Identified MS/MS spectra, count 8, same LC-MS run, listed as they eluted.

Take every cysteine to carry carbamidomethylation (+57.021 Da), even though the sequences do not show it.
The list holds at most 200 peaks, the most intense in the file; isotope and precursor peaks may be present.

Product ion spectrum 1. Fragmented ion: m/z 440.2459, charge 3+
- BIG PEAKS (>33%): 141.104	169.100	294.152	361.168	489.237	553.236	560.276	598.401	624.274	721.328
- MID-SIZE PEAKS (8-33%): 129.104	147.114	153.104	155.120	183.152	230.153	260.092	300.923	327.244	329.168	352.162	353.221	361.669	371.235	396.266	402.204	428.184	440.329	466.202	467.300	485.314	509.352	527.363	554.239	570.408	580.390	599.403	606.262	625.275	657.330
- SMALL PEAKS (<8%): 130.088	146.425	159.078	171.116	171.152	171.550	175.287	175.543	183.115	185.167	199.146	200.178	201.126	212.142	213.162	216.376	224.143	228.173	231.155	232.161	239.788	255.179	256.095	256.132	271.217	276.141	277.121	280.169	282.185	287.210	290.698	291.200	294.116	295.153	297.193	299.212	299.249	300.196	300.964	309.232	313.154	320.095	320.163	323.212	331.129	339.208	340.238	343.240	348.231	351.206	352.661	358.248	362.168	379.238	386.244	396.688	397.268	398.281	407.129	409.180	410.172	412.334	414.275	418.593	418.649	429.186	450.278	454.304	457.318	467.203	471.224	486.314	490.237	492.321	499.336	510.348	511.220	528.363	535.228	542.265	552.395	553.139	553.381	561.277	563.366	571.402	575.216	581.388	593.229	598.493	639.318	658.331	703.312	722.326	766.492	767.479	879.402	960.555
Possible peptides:
- KVVISAPASGDM(ox)K: 99%
Chemical formula: C56H99N15O19S
Calculated monoisotopic mass: 1317.6962 Da
Measured neutral mass: 1317.716 Da
Matched peaks:
129.104 y1-H2O
130.088 y1-NH3
141.104 internal AP-CO
147.114 y1
155.120 b3-H2O(2+)
159.078 internal SA
169.100 internal AP
171.152 internal VV-CO
183.115 internal IS-H2O
185.167 internal VI-CO
199.146 internal VV
200.178 a2
201.126 internal IS
213.162 internal VI
228.173 b2
230.153 y2-CH4SO
231.155 y2-CH4SO isotope
255.179 b5-H2O(2+)
256.132 internal SAP
260.092 internal SGD
276.141 y2-H2O
277.121 y5(2+)
282.185 internal VIS-H2O
290.698 b6-H2O(2+)
291.200 b6-H2O(2+) isotope
294.152 y2
295.153 y2 isotope
299.249 a3
300.196 internal VIS
309.232 b3-H2O
313.154 internal PASG
320.095 internal GDM(ox)
327.244 b3
329.168 y7-CH4SO(2+)
331.129 internal ASGD
348.231 b7(2+)
352.162 y7-H2O(2+)
352.661 y7-H2O(2+) isotope
361.168 y7(2+)
361.669 y7(2+) isotope
362.168 y7(2+) 2nd isotope
371.235 internal VISA
396.688 y8(2+)
402.204 y4-CH4SO
407.129 internal SGDM(ox)
409.180 y3
428.184 internal PASGD
429.186 internal PASGD isotope
466.202 y4
467.203 y4 isotope
489.237 y5-CH4SO
490.237 y5-CH4SO isotope
509.352 b5-H2O
527.363 b5
528.363 b5 isotope
535.228 y5-H2O
553.236 y5
554.239 y5 isotope
560.276 y6-CH4SO
561.277 y6-CH4SO isotope
570.408 a6
580.390 b6-H2O
598.401 b6
599.403 b6 isotope
606.262 y6-H2O
624.274 y6
625.275 y6 isotope
657.330 y7-CH4SO
658.331 y7-CH4SO isotope
703.312 y7-H2O
721.328 y7
722.326 y7 isotope
766.492 b8
879.402 y9

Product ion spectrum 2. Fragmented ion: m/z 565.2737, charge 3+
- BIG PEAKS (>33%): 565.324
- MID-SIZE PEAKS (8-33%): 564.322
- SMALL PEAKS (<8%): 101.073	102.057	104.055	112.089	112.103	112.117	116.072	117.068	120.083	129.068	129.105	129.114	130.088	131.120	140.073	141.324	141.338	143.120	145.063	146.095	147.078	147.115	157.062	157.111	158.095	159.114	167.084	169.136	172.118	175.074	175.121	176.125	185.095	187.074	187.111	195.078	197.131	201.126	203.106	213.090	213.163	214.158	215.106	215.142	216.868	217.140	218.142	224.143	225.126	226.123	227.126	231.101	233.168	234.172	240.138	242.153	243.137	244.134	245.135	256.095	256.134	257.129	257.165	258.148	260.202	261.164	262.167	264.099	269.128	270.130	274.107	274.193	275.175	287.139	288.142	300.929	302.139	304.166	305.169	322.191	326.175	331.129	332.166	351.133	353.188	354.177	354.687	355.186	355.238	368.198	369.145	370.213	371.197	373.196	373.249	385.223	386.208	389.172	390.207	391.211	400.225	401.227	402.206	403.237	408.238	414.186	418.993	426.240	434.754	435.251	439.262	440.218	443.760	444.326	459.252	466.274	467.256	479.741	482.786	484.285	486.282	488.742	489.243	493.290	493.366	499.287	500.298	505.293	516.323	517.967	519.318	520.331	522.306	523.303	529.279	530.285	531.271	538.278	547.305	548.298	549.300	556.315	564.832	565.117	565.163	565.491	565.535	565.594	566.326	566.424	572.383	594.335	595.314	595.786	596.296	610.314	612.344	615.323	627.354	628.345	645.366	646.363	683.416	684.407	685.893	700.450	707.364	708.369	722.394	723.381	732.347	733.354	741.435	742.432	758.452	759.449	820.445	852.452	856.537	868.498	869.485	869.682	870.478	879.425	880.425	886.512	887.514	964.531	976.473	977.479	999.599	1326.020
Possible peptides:
- ETSSVDVPFSADHFR: 90%
Chemical formula: C74H108N20O26
Calculated monoisotopic mass: 1692.7744 Da
Measured neutral mass: 1692.799 Da
Matched peaks:
102.057 a1
112.089 imm R-NH3
120.083 imm F
157.111 y1-H2O
158.095 y1-NH3
175.121 y1
176.125 y1 isotope
203.106 a2
213.090 b2-H2O
231.101 b2
322.191 y2
440.218 y7(2+)
459.252 y3
479.741 y8-H2O(2+)
488.742 y8(2+)
489.243 y8(2+) isotope
529.279 y9-H2O(2+)
538.278 y9(2+)
595.786 y10(2+)
732.347 y6
733.354 y6 isotope
879.425 y7
880.425 y7 isotope
976.473 y8
977.479 y8 isotope
Likely co-fragmented peptide: MIQLELQQK, charge 2, m/z 565.82; its peaks: y1 147.115, b2 245.135, y2 275.175, b3 373.196, y3 403.237, b4 486.282, y4 516.323, b5 615.323, y5 645.366, y6 758.452, y7 886.512, y8 999.599

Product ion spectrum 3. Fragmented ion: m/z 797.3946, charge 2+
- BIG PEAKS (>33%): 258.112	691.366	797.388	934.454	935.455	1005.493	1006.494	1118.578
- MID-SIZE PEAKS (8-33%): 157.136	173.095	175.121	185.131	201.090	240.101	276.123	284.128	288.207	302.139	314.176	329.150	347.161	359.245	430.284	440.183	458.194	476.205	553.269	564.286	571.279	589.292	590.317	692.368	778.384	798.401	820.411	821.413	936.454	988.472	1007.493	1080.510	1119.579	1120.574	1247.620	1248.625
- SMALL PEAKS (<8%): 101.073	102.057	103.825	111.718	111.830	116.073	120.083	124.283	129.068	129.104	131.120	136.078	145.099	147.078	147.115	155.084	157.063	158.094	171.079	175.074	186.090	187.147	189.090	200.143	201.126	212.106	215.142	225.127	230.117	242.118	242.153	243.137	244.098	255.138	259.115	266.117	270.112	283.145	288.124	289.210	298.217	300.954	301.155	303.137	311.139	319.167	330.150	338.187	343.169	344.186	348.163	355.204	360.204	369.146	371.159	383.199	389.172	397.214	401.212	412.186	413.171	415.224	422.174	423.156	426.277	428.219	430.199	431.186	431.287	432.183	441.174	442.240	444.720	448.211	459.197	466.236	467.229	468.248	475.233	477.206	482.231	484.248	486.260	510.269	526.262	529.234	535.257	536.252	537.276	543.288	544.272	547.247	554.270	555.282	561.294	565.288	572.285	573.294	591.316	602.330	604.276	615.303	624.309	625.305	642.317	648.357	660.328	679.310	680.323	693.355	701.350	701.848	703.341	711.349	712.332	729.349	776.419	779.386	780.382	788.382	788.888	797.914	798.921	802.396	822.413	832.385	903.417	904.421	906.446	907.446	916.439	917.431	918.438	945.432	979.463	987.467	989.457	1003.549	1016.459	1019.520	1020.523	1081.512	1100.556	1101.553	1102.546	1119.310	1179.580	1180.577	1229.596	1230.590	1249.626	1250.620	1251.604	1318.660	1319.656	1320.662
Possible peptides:
- SSTAELANETCAAIR: 99%
Chemical formula: C63H108N20O26S
Calculated monoisotopic mass: 1592.7464 Da
Measured neutral mass: 1592.775 Da
Matched peaks:
102.057 imm E
145.099 internal TA-CO
147.078 a2
155.084 internal TA-H2O
157.063 b2-H2O
157.136 internal LA-CO
158.094 y1-NH3
171.079 internal ST-H2O
173.095 internal TA
175.074 b2
175.121 y1
185.131 internal LA
186.090 internal AN
189.090 internal ST
201.090 internal AE
215.142 internal EL-CO
225.127 internal EL-H2O
243.137 internal EL
244.098 internal NE
258.112 b3-H2O
259.115 b3-H2O isotope
276.123 b3
284.128 internal TAE-H2O
288.207 y2
289.210 y2 isotope
302.139 internal TAE
314.176 internal AEL
319.167 a4
329.150 b4-H2O
330.150 b4-H2O isotope
347.161 b4
348.163 b4 isotope
359.245 y3
389.172 internal STAE
415.224 internal TAEL
428.219 internal ELAN
430.284 y4
431.287 y4 isotope
448.211 a5
458.194 b5-H2O
459.197 b5-H2O isotope
476.205 b5
477.206 b5 isotope
561.294 a6
571.279 b6-H2O
572.285 b6-H2O isotope
589.292 b6
590.317 y5
591.316 y5 isotope
624.309 y11(2+)
642.317 b7-H2O
660.328 b7
691.366 y6
692.368 y6 isotope
701.350 y13-H2O(2+)
701.848 y13-H2O(2+) isotope
788.382 precursor-H2O(2+)
788.888 precursor-H2O(2+) isotope
797.388 precursor(2+)
802.396 y7-H2O
820.411 y7
821.413 y7 isotope
822.413 y7 2nd isotope
903.417 b9
904.421 b9 isotope
916.439 y8-H2O
917.431 y8-NH3
918.438 y8-NH3 isotope
934.454 y8
935.455 y8 isotope
936.454 y8 2nd isotope
988.472 y9-NH3
1005.493 y9
1006.494 y9 isotope
1007.493 y9 2nd isotope
1101.553 y10-NH3
1118.578 y10
1119.579 y10 isotope
1120.574 y10 2nd isotope
1230.590 y11-NH3
1247.620 y11
1248.625 y11 isotope
1249.626 y11 2nd isotope
1250.620 y11 3rd isotope
1318.660 y12
1319.656 y12 isotope
1320.662 y12 2nd isotope

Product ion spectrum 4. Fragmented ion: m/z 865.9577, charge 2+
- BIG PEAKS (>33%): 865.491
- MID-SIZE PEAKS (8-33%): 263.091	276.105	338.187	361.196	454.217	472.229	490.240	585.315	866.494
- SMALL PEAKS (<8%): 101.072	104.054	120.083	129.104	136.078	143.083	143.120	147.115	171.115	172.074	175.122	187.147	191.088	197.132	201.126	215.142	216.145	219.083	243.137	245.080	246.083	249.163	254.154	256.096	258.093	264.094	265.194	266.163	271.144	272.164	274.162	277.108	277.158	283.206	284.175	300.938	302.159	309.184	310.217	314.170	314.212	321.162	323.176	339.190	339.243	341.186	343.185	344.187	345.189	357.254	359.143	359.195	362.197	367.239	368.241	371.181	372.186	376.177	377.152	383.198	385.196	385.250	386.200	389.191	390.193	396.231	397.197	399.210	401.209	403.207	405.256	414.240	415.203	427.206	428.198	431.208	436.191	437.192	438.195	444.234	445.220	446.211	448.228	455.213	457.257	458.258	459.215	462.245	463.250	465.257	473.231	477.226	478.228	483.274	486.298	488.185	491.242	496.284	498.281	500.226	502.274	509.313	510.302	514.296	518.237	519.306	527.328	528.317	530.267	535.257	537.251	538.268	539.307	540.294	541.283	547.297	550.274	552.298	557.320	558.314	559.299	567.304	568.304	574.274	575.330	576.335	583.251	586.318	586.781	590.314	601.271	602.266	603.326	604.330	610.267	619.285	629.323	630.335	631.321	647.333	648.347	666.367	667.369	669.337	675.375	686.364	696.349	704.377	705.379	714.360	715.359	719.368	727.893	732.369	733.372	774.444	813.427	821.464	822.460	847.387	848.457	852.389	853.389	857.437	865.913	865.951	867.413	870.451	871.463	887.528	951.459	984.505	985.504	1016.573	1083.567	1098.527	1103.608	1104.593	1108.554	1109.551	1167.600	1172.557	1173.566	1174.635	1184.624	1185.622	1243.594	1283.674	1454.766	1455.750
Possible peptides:
- YIGNVTVNGFPGIDHK: 90%
Chemical formula: C79H119N21O23
Calculated monoisotopic mass: 1729.8788 Da
Measured neutral mass: 1729.901 Da
Matched peaks:
120.083 imm F
129.104 y1-H2O
136.078 imm Y
147.115 y1
249.163 a2
277.158 b2
284.175 y2
399.210 y3
431.208 b4-NH3
448.228 b4
530.267 b5-NH3
547.297 b5
630.335 b6-H2O
631.321 b6-NH3
648.347 b6
666.367 y6
667.369 y6 isotope
719.368 y14-NH3(2+)
727.893 y14(2+)
813.427 y7
857.437 precursor-NH3(2+)
870.451 y8
984.505 y9
985.504 y9 isotope
1083.567 y10
1167.600 y11-NH3
1184.624 y11
1185.622 y11 isotope
1283.674 y12
1454.766 y14
Likely co-fragmented peptide: EAQNNASEIVNEALTK, charge 2, m/z 865.94; its peaks: y6 675.375, y7 774.444, y8 887.528, y9 1016.573, y10 1103.608

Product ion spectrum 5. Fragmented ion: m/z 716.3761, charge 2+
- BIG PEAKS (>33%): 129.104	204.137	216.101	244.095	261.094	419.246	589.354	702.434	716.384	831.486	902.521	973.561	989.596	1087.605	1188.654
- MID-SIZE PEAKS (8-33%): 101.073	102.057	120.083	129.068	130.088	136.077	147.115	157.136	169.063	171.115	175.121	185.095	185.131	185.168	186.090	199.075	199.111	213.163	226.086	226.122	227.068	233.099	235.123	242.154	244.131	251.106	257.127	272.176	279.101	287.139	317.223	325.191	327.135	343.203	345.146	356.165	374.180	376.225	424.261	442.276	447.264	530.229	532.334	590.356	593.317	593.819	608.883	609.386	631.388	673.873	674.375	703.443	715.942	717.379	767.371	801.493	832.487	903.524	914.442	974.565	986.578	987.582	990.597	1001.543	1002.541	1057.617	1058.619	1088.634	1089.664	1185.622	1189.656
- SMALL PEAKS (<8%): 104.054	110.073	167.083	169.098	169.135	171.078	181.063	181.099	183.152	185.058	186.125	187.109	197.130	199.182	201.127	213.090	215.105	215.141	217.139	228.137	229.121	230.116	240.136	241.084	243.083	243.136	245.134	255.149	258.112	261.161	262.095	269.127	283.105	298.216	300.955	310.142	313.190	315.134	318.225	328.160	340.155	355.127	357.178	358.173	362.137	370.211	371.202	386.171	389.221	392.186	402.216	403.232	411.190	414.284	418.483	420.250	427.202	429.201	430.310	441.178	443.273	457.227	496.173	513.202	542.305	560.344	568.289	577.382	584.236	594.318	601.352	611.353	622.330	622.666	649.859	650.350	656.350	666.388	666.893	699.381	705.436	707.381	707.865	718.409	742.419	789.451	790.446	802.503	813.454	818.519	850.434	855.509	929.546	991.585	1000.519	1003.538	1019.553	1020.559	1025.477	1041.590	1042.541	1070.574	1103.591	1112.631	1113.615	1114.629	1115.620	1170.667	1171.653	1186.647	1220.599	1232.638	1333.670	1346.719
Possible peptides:
- NETNAAELGIFPR: 99%
Chemical formula: C62H98N18O21
Calculated monoisotopic mass: 1430.7154 Da
Measured neutral mass: 1430.738 Da
Matched peaks:
102.057 imm E
120.083 imm F
175.121 y1
216.101 a2
226.086 b2-H2O
227.068 b2-NH3
244.095 b2
255.149 y2-NH3
257.127 internal NAA
269.127 internal TNA-H2O
272.176 y2
287.139 internal TNA
327.135 b3-H2O
345.146 b3
386.171 internal NAAE
402.216 y3-NH3
419.246 y3
420.250 y3 isotope
441.178 b4-H2O
513.202 b5-NH3
530.229 b5
532.334 y4
584.236 b6-NH3
589.354 y5
590.356 y5 isotope
650.350 y12-H2O(2+)
702.434 y6
703.443 y6 isotope
707.865 precursor-NH3(2+)
831.486 y7
832.487 y7 isotope
902.521 y8
903.524 y8 isotope
973.561 y9
974.565 y9 isotope
1070.574 y10-NH3
1087.605 y10
1188.654 y11
1189.656 y11 isotope
Likely co-fragmented peptide: EMIAGQVAALATQK, charge 2, m/z 715.90; its peaks: y1 147.115, b2 261.094, b3 374.180, y3 376.225, y4 447.264, y5 560.344, y6 631.388, y8 801.493, y10 986.578, y11 1057.617

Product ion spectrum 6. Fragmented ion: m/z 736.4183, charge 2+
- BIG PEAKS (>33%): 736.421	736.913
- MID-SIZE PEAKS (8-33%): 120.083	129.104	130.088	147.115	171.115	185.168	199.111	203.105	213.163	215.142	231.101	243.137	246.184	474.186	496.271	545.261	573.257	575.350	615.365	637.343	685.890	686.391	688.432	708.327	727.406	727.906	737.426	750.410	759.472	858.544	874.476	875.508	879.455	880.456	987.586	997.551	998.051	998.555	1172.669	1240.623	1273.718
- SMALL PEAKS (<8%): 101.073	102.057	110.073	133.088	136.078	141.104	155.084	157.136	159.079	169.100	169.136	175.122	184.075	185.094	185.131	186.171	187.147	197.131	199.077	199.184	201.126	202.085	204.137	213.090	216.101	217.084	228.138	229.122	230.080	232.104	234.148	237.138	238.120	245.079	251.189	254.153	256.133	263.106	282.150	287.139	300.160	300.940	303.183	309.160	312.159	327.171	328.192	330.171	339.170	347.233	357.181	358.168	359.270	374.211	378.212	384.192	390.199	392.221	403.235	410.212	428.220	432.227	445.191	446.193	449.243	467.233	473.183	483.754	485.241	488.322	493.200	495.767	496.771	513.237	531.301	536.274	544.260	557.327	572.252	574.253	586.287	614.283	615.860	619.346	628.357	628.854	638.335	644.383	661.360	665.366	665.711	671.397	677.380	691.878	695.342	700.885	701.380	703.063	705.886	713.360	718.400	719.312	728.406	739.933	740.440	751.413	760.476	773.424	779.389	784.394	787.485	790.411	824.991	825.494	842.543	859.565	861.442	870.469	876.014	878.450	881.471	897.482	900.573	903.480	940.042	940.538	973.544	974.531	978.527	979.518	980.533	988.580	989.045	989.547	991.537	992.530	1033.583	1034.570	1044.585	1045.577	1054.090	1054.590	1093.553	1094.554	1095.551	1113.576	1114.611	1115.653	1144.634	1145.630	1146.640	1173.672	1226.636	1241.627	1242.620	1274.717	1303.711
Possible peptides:
- TPTGQEVALSELVK: 99%
Chemical formula: C64H110N16O23
Calculated monoisotopic mass: 1470.7930 Da
Measured neutral mass: 1470.822 Da
Matched peaks:
101.073 imm Q
102.057 imm E
129.104 y1-H2O
130.088 y1-NH3
147.115 y1
171.115 a2
199.111 b2
238.120 internal PTG-H2O
246.184 y2
256.133 internal PTG
282.150 b3-H2O
287.139 internal TGQ
300.160 b3
312.159 internal LSE-H2O
330.171 internal LSE
339.170 b4-H2O
357.181 b4
359.270 y3
384.192 internal PTGQ
428.220 internal QEVA
467.233 b5-H2O
485.241 b5
513.237 internal PTGQE
575.350 y5
614.283 b6
628.357 y12-H2O(2+)
628.854 y12-H2O(2+) isotope
677.380 y13-NH3(2+)
685.890 y13(2+)
686.391 y13(2+) isotope
688.432 y6
695.342 b7-H2O
713.360 b7
727.406 precursor-H2O(2+)
727.906 precursor-H2O(2+) isotope
728.406 precursor-H2O(2+) 2nd isotope
759.472 y7
760.476 y7 isotope
784.394 b8
858.544 y8
897.482 b9
987.586 y9
1115.653 y10
1172.669 y11
1173.672 y11 isotope
1226.636 b12
1273.718 y12
1274.717 y12 isotope
Likely co-fragmented peptide: TEFDVELTSAGSSK, charge 2, m/z 735.86; its peaks: b2 231.101, y2 234.148, y5 449.243, b4 493.200, y6 536.274, y8 750.410, y9 879.455, y10 978.527, y11 1093.553, y12 1240.623

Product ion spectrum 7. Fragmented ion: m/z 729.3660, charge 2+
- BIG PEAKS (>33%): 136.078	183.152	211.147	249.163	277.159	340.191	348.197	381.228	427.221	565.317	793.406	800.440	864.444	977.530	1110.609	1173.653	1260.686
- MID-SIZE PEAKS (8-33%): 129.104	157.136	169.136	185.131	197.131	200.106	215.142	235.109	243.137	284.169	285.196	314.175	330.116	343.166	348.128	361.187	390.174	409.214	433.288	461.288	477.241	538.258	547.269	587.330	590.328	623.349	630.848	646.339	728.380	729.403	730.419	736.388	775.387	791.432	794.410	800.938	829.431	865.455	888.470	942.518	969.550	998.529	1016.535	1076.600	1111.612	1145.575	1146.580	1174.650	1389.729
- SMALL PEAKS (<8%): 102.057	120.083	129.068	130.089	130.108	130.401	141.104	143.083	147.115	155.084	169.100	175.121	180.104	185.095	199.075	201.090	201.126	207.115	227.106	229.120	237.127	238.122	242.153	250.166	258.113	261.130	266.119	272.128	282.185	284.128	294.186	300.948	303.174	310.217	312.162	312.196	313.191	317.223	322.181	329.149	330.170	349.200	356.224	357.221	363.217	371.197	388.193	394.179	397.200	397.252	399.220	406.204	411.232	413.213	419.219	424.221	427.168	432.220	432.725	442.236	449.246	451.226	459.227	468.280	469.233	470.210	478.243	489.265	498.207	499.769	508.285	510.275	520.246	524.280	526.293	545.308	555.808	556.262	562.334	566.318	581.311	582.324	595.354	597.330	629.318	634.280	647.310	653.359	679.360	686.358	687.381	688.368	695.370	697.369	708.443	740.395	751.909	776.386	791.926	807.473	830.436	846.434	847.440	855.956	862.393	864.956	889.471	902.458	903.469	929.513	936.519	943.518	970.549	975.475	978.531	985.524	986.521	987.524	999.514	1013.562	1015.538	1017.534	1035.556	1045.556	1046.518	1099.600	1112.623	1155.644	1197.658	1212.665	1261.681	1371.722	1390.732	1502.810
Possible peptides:
- EAM(ox)PALTFAFTSR: 90%
Chemical formula: C65H100N16O20S
Calculated monoisotopic mass: 1456.7021 Da
Measured neutral mass: 1456.717 Da
Matched peaks:
102.057 a1
120.083 imm F
175.121 y1
201.090 b2
284.128 b3-CH4SO
330.116 b3-H2O
348.128 b3
427.168 b4-H2O
498.207 b5-H2O
510.275 y4
555.808 y10(2+)
581.311 y5
697.369 precursor-CH4SO(2+)
829.431 y7
830.436 y7 isotope
942.518 y8
943.518 y8 isotope
1013.562 y9
1110.609 y10
1111.612 y10 isotope
1112.623 y10 2nd isotope
Likely co-fragmented peptide: AGAIEQLEVWGER, charge 2, m/z 729.38; its peaks: b2 129.068, b3 200.106, b4 313.191, y3 361.187, b5 442.236, y4 547.269, y5 646.339, y6 775.387, y7 888.470, y8 1016.535, y9 1145.575

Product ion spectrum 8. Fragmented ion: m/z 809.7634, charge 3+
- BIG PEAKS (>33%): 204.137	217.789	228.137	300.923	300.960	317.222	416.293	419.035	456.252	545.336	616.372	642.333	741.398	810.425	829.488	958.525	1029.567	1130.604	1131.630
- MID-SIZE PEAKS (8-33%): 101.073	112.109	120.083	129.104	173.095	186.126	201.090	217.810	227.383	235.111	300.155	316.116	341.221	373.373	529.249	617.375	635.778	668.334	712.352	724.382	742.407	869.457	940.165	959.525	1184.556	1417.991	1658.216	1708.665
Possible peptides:
- INIDWVQAEDITAENVAEVLGK: 99%
Chemical formula: C107H171N27O37
Calculated monoisotopic mass: 2426.2329 Da
Measured neutral mass: 2426.268 Da
Matched peaks:
101.073 imm Q
129.104 y1-H2O
173.095 internal TA
186.126 y2-H2O
201.090 internal AE
204.137 y2
228.137 b2
316.116 internal AED
317.222 y3
341.221 b3
416.293 y4
456.252 b4
529.249 internal NIDW
545.336 y5
616.372 y6
617.375 y6 isotope
642.333 b5
724.382 b6-NH3
741.398 b6
742.407 b6 isotope
829.488 y8
869.457 b7
958.525 y9
959.525 y9 isotope
1029.567 y10
1130.604 y11
1184.556 b10

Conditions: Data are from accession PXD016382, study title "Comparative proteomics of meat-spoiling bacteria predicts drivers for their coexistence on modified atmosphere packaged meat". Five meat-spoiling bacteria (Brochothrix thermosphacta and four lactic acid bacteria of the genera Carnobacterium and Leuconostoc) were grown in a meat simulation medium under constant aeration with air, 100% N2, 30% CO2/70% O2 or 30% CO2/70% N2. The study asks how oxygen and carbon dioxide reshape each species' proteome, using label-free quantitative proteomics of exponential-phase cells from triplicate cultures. Cells lysed in 8 M urea by bead beating, reduced (DTT), alkylated (chloroacetamide), trypsin digested, desalted; nanoLC C18 50 min gradient on Q Exactive HF-X, DDA, HCD, positive mode, label-free quantification. Experimental condition: material: bacterial cells; medium: meat simulation medium; time: exponential growth phase. Protease used: trypsin. Instrument used: Q Exactive HF-X. Fragmentation used: HCD.